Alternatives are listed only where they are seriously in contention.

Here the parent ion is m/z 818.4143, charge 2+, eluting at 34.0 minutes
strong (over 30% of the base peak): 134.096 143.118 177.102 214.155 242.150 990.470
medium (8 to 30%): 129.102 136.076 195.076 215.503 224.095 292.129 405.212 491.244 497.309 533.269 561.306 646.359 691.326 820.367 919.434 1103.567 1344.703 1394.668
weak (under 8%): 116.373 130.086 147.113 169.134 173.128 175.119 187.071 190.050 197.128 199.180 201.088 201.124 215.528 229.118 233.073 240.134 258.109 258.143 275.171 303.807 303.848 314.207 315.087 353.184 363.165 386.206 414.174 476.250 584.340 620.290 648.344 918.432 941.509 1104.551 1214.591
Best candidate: (cam)-IAYQLAVEAESEQK
Estimated confidence: 70%
Fragment matches:
129.102 → y(1)-H2O+
130.086 → y(1)-NH3+
136.076 → immonium Y
143.118 → a(1)+
147.113 → y(1)+
201.088 → internal-EA
201.124 → internal-VE-CO
214.155 → a(2)+
229.118 → internal-VE
242.150 → b(2)+
258.109 → internal-EQ
258.143 → y(2)-NH3+
275.171 → y(2)+
292.129 → internal-YQ
363.165 → internal-AYQ
386.206 → y(3)-H2O+
405.212 → b(3)+
476.250 → internal-AYQL
491.244 → y(4)+
533.269 → b(4)+
620.290 → y(5)+
646.359 → b(5)+
691.326 → y(6)+
820.367 → y(7)+
919.434 → y(8)+
990.470 → y(9)+
1103.567 → y(10)+
1214.591 → b(11)-H2O+
1394.668 → y(12)+

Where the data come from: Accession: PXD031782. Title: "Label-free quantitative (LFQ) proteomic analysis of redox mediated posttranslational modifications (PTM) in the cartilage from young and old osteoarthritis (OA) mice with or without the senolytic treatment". The sample was sourced from Mus musculus. The study asks whether intra-articular senolytic treatment (UBX0101, a p53/MDM2 interaction inhibitor) changes oxidative post-translational modifications (advanced glycation and lipoxidation end products) and protein abundance in knee joint cartilage of young and aged mice with surgically induced osteoarthritis. Young (10 week) and aged (19 month) male mice received anterior cruciate ligament transection and then vehicle or UBX0101 injections, and cartilage proteins were analysed by label-free proteomics. Sample details: strain: C57BL/6; material: knee joint cartilage; health: osteoarthritis (anterior cruciate ligament transection). The digestion used trypsin. Spectra were acquired on Q Exactive HF.